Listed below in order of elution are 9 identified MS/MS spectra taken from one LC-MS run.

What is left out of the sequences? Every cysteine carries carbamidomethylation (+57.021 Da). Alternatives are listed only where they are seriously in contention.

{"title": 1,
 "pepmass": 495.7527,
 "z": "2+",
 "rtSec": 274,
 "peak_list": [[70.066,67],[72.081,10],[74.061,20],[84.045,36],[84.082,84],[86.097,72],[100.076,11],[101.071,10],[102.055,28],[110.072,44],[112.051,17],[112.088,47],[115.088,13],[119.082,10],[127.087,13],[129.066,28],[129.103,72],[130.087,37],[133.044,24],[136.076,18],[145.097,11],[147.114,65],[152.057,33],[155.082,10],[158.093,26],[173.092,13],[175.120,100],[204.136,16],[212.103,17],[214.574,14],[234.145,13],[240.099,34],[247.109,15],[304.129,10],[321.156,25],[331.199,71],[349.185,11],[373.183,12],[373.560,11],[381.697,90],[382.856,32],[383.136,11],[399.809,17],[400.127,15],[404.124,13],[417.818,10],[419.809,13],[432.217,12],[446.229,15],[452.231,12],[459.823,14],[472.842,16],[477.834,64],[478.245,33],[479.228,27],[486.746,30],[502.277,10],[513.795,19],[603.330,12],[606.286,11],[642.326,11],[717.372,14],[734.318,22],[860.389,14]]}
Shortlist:
1) ATTNTQAQR (90%)
Matched intensity: 20% | Cleavages seen: 5 of 8 | From protein: Serine protease FAM111A (FAM111A, Q96PZ2) | Location: 51-59 | Organism: Homo sapiens
Marked peaks:
mz,ion
74.061,imm(T)
84.045,imm(Q-NH3)
101.071,imm(Q)
112.088,imm(R-NH3)
145.097,a2
155.082,b2-H2O
158.093,y1-NH3
173.092,b2
175.120,y1
486.746,precursor-H2O++
502.277,y4
603.330,y5
717.372,y6

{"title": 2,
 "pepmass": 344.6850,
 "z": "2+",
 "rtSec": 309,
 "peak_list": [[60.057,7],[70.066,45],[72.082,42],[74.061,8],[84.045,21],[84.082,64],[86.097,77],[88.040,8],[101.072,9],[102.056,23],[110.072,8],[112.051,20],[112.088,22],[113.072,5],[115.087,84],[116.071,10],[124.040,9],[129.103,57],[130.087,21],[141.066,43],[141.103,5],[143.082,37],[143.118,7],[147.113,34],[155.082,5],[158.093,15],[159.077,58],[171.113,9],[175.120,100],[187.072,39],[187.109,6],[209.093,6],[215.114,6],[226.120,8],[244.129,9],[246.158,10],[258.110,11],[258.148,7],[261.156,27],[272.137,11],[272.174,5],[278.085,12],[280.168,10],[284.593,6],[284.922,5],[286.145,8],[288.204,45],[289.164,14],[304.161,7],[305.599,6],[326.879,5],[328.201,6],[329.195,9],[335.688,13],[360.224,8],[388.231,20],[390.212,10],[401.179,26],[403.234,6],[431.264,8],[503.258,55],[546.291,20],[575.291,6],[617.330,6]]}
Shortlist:
1) AADAVNK (99%)
Matched intensity: 33% | Cleavages seen: 6 of 6 | From protein: Sorting nexin-2 (SNX2, O60749) | Location: 288-294 | Organism: Homo sapiens
Marked peaks:
mz,ion
72.082,imm(V)
84.082,imm(K-NH3)
88.040,imm(D)
115.087,a2
129.103,y1-H2O
130.087,y1-NH3
143.082,b2
147.113,y1
244.129,y2-NH3
258.110,b3
261.156,y2
360.224,y3
431.264,y4
546.291,y5
617.330,y6

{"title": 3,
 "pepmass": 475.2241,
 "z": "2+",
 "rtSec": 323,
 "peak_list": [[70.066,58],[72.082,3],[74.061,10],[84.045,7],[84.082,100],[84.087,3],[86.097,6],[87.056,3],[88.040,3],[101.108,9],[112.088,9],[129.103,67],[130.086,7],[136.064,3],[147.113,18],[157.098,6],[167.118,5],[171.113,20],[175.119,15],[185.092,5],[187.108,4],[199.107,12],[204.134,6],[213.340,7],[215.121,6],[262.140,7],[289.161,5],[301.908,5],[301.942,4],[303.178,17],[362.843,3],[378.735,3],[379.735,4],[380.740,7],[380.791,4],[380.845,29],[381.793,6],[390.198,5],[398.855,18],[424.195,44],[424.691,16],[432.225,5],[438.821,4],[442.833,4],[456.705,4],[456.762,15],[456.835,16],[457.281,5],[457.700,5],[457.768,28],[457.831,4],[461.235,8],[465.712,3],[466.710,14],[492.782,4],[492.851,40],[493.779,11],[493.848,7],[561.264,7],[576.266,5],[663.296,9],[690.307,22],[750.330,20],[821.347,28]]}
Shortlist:
1) KMEEEQR (90%)
Matched intensity: 28% | Cleavages seen: 6 of 6 | From protein: Telomerase RNA component interacting RNase (TRIR, Q9BQ61) | Location: 72-78 | Organism: Homo sapiens
Marked peaks:
mz,ion
84.045,imm(E-H2O)
84.082,imm(K-NH3)
101.108,a1
112.088,imm(R-NH3)
175.119,y1
303.178,y2
432.225,y3
466.710,precursor-NH3++
561.264,y4
690.307,y5
821.347,y6
Probable second peptide in the scan: TPSSDAQDK (2+), giving y1 147.113, b2 199.107, y2 262.140, y3 390.198, y4 461.235, y5 576.266, y6 663.296, y7 750.330

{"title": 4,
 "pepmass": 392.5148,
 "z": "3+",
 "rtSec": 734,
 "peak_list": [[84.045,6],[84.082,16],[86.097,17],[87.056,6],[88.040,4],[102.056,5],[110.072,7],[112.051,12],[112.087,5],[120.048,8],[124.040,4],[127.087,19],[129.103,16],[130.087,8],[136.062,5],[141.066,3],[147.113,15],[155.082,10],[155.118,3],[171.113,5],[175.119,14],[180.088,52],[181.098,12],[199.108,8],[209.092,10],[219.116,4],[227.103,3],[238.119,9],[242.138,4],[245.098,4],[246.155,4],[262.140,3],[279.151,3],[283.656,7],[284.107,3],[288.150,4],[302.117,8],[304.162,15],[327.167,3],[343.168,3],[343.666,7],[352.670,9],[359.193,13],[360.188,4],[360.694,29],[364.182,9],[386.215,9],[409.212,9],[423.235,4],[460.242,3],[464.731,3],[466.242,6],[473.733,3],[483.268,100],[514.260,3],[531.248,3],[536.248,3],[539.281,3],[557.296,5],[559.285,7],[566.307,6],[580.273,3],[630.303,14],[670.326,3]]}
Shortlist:
1) NDELERDER (99%)
Matched intensity: 18% | Cleavages seen: 7 of 8 | From protein: Zinc finger CCCH domain-containing protein 13 (ZC3H13, Q5T200) | Location: 651-659 | Organism: Homo sapiens
Marked peaks:
mz,ion
84.045,imm(E-H2O)
86.097,imm(L/I)
87.056,a1
88.040,imm(D)
102.056,imm(E)
112.087,imm(R-NH3)
175.119,y1
288.150,y4++
304.162,y2
343.666,y5-H2O++
352.670,y5++
409.212,y6++
464.731,y7-H2O++
473.733,y7++
531.248,y8++

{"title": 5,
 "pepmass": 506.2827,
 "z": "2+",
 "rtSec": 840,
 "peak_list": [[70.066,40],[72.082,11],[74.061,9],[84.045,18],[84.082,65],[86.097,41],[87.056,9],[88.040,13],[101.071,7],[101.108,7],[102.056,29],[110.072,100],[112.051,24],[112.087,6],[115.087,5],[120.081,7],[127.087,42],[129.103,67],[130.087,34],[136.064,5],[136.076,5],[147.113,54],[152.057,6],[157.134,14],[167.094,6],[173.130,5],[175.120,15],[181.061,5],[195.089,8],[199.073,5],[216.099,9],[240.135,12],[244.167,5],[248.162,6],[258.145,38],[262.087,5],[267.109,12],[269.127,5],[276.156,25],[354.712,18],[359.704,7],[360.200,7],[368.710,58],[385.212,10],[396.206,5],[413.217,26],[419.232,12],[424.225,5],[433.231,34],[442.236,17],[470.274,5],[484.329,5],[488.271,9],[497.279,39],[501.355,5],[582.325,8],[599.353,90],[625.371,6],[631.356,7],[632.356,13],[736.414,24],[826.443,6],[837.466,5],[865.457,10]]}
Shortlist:
1) RLTLDHEK (85%)
Matched intensity: 70% | Cleavages seen: 4 of 7 | From protein: U3 small nucleolar ribonucleoprotein protein MPP10 (MPHOSPH10, O00566) | Location: 457-464 | Organism: Homo sapiens
Marked peaks:
mz,ion
74.061,imm(T)
84.045,imm(E-H2O)
84.082,imm(K-NH3)
86.097,imm(L/I)
88.040,imm(D)
101.108,imm(K)
102.056,imm(E)
110.072,imm(H)
112.087,imm(R-NH3)
129.103,y1-H2O
130.087,y1-NH3
147.113,y1
258.145,y2-H2O
267.109,internal-HE
276.156,y2
359.704,b6-H2O++
360.200,b6-NH3++
368.710,b6++
413.217,y3
419.232,y7-H2O++
424.225,b7-H2O++
433.231,b7++
484.329,b4
497.279,precursor-H2O++
582.325,b5-NH3
599.353,b5
736.414,b6
837.466,a7
865.457,b7

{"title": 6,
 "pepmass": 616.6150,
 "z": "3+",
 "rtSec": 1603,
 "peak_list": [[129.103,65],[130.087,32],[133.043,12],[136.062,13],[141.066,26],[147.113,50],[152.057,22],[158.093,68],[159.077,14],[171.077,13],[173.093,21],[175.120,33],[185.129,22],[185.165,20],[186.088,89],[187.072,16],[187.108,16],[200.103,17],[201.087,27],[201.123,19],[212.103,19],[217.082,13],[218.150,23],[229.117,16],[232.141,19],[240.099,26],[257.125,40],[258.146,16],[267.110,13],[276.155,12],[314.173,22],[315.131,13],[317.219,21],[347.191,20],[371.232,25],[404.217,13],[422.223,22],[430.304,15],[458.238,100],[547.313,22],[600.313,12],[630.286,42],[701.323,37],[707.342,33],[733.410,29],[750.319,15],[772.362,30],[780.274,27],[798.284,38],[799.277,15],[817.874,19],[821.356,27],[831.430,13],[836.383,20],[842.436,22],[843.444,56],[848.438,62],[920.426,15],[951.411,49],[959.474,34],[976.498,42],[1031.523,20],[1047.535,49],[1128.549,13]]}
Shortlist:
1) ASATSVSSAGEQAAGDPEGR (90%)
Matched intensity: 25% | Cleavages seen: 7 of 19 | From protein: Pantothenate kinase 2, mitochondrial (PANK2, Q9BZ23) | Location: 139-158 | Organism: Homo sapiens
Marked peaks:
mz,ion
141.066,b2-H2O
158.093,y1-NH3
159.077,b2
175.120,y1
200.103,internal-AAG
212.103,b3-H2O
232.141,y2
315.131,internal-GEQ
458.238,y4
630.286,y6
701.323,y7
772.362,y8
836.383,y18-H2O++

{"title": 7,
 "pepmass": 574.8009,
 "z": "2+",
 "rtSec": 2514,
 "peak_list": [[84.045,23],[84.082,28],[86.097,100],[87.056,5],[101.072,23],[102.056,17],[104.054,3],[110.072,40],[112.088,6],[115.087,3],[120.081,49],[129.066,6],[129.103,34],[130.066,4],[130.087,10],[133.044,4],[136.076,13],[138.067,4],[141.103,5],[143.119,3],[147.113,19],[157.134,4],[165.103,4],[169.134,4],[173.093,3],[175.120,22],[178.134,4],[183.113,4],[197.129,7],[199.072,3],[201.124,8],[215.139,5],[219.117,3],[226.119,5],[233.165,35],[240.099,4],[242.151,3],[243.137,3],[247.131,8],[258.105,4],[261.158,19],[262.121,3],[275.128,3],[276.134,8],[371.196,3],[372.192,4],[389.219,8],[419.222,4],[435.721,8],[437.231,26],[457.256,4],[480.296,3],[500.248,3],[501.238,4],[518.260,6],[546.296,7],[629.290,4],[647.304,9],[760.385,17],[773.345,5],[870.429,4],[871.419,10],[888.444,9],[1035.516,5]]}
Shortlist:
1) IFQLEQENK (99%)
Matched intensity: 67% | Cleavages seen: 7 of 8 | From protein: FGFR1 oncogene partner 2 (FGFR1OP2, Q9NVK5) | Location: 204-212 | Organism: Homo sapiens
Marked peaks:
mz,ion
84.045,imm(E-H2O)
84.082,imm(K-NH3)
86.097,imm(L/I)
87.056,imm(N)
101.072,imm(Q)
102.056,imm(E)
120.081,imm(F)
129.103,y1-H2O
130.087,y1-NH3
147.113,y1
215.139,internal-LE-CO
233.165,a2
242.151,internal-QL
243.137,internal-LE
261.158,b2
276.134,internal-FQ
371.196,internal-QLE
372.192,b3-NH3
389.219,b3
435.721,y7-H2O++
500.248,y4-H2O
501.238,y4-NH3
518.260,y4
629.290,y5-H2O
647.304,y5
760.385,y6
870.429,b7-H2O
871.419,b7-NH3
888.444,b7
1035.516,y8

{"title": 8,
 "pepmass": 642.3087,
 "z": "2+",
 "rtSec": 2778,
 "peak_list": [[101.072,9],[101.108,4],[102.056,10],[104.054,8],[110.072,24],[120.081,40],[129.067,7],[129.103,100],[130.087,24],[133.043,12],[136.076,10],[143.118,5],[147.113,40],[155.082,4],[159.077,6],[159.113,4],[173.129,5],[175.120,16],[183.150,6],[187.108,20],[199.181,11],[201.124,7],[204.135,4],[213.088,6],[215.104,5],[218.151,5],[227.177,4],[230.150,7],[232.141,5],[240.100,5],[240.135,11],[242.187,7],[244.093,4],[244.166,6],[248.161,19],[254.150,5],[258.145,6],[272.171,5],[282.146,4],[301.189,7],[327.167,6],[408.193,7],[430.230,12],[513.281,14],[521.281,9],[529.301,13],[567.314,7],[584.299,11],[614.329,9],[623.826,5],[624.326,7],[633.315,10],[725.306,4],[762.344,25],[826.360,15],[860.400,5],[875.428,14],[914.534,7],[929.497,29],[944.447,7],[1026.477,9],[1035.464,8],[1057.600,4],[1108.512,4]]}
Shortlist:
1) ASVSITFDNSDK (90%)
Matched intensity: 38% | Cleavages seen: 5 of 11 | From protein: Structural maintenance of chromosomes protein 2 (SMC2, O95347) | Location: 77-88 | Organism: Homo sapiens
Marked peaks:
mz,ion
101.108,imm(K)
120.081,imm(F)
129.103,y1-H2O
130.087,y1-NH3
147.113,y1
159.077,b2
230.150,a3
240.135,b3-H2O
258.145,b3
327.167,b4-H2O
725.306,y6
826.360,y7
1026.477,y9
1108.512,y10-NH3

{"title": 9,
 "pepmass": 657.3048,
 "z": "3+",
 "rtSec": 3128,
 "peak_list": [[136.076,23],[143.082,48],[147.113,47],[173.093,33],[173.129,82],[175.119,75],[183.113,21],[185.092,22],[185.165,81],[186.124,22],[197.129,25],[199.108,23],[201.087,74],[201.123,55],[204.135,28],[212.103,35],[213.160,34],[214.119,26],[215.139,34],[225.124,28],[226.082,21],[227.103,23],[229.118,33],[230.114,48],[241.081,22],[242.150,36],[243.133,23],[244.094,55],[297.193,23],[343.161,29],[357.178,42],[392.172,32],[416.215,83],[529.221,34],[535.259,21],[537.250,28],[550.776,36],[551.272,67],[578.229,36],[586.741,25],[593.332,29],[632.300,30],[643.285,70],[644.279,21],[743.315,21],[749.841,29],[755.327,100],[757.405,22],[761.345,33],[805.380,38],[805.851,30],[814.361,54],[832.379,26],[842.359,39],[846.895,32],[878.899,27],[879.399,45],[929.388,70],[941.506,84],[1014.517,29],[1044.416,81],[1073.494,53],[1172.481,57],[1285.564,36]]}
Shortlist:
1) AASIENVLQDSSPEHCGR (99%)
Matched intensity: 36% | Cleavages seen: 12 of 17 | From protein: E3 ubiquitin-protein ligase MGRN1 (MGRN1, O60291) | Location: 513-530 | Organism: Homo sapiens
Marked peaks:
mz,ion
143.082,b2
175.119,y1
212.103,b3-H2O
230.114,b3
343.161,internal-ENV
357.178,internal-IEN
392.172,y3
578.229,y10-NH3++
586.741,y10++
643.285,y11++
749.841,y13++
755.327,y6
805.851,y14-NH3++
814.361,y14++
842.359,y7
929.388,y8
1044.416,y9
1172.481,y10
1285.564,y11

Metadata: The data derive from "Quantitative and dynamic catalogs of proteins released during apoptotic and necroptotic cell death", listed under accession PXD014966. Sample source (organism): Homo sapiens. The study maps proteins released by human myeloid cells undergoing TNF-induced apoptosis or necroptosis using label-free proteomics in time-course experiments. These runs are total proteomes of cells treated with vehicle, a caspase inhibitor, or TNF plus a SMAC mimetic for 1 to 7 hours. Sample details: treatment: vehicle (DMSO); time: 7 h; method: label-free. Protein cleavage by trypsin. Fragmentation | HCD.